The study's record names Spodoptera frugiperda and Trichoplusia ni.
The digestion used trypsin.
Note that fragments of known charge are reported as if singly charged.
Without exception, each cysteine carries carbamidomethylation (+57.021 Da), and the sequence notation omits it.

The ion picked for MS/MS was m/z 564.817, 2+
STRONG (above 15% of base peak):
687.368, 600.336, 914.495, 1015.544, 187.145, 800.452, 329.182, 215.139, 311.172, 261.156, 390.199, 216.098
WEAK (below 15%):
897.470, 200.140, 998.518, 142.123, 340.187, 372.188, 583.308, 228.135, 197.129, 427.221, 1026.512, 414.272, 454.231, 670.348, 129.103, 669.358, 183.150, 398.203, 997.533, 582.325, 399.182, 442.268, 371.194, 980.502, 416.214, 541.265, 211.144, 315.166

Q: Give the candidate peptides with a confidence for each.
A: ITNLSPIENK
ID confidence: 99%
Not ruled out: none

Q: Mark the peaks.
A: y2 261.156, y3 390.199, y5 600.336, y6 687.368, y7 800.452, y8 914.495, y9 1015.544, b2 215.139, b3 329.182, b4 442.268, y1-H2O 129.103, y3-H2O 372.188, y5-H2O 582.325, y5-NH3 583.308, y6-H2O 669.358, y6-NH3 670.348, y8-NH3 897.470, y9-H2O 997.533, y9-NH3 998.518, b2-H2O 197.129, b3-H2O 311.172, a2 187.145, a4 414.272, int(PI-CO) 183.150, int(NL-CO) 200.140, int(PI) 211.144, int(TN) 216.098, int(NL) 228.135, int(NLS) 315.166, int(PIE) 340.187, int(TNLS) 416.214, int(SPIE) 427.221, int(PIEN) 454.231

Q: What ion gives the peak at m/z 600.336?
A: The peak at m/z 600.336 is y5: the last 5 residues (PIENK), charge 1+.